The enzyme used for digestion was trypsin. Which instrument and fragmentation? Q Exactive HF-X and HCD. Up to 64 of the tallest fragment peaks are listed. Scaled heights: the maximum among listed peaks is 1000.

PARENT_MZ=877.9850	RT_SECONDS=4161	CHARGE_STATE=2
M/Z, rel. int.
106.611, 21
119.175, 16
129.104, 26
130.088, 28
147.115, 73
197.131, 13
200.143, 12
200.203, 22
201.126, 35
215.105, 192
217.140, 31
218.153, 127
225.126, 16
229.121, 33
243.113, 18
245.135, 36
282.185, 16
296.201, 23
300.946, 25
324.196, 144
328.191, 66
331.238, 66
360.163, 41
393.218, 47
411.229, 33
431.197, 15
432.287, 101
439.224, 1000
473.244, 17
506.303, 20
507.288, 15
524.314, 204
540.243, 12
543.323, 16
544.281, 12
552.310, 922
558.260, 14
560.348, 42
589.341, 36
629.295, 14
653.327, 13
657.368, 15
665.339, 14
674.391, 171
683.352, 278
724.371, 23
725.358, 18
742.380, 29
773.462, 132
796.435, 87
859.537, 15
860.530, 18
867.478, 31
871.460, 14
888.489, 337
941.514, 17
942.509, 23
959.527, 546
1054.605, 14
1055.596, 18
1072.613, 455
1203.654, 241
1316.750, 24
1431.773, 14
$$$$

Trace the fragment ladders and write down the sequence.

Charge 2+ and m/z 877.9850 put the neutral mass of the precursor at 1753.955 Da.

In the y series, reading runs from the C-terminus and begins at water plus a proton (19.018):
y1 147.115: +128.097 = K
y2 218.153: +71.038 = A
y3 331.238: +113.085 = L/I
y4 432.287: +101.049 = T
y5 560.348: +128.061 = Q
y6 674.391: +114.043 = N
y7 773.462: +99.071 = V
y8 888.489: +115.027 = D
y9 959.527: +71.038 = A
y10 1072.613: +113.086 = L/I
y11 1203.654: +131.041 = M
y12 1316.750: +113.096 = L/I
y13 1431.773: +115.023 = D
Last y -> MH+ (whole peptide): 323.19 = an open gap

b series, read from the N-terminus, starting from a proton (1.007):
b(n) 225.126: +224.119 = an open gap
b(n) 324.196: +99.070 = V
b(n) 439.224: +115.028 = D
b(n) 552.310: +113.086 = L/I
b(n) 683.352: +131.042 = M
b(n) 796.435: +113.083 = L/I
b(n) 867.478: +71.043 = A

Partial sequence: [224.119 Da]VDLMLADVNQTLAK. Any L could be I.

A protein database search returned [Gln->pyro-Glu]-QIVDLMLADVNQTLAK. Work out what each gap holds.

[Gln->pyro-Glu]-QI accounts for the 224.119 gap (calc. 224.116).
Its calculated mass is 1753.928 Da, and the precursor gives 1753.955.

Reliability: firm
Peak annotations:
mz,ion
129.104,y(1)-H2O
130.088,y(1)-NH3
147.115,y(1)
197.131,a(2)
200.143,y(2)-H2O
201.126,y(2)-NH3
215.105,int. VD
217.140,int. LM-CO
218.153,y(2)
225.126,b(2)
229.121,int. DL
243.113,int. NQ
245.135,int. LM
296.201,a(3)
324.196,b(3)
328.191,int. IVD
331.238,y(3)
360.163,int. DLM
411.229,a(4)
432.287,y(4)
439.224,b(4)
524.314,a(5)
543.323,y(5)-NH3
552.310,b(5)
560.348,y(5)
657.368,y(6)-NH3
665.339,b(6)-H2O
674.391,y(6)
683.352,b(6)
773.462,y(7)
796.435,b(7)
867.478,b(8)
871.460,y(8)-NH3
888.489,y(8)
941.514,y(9)-H2O
942.509,y(9)-NH3
959.527,y(9)
1054.605,y(10)-H2O
1055.596,y(10)-NH3
1072.613,y(10)
1203.654,y(11)
1316.750,y(12)
1431.773,y(13)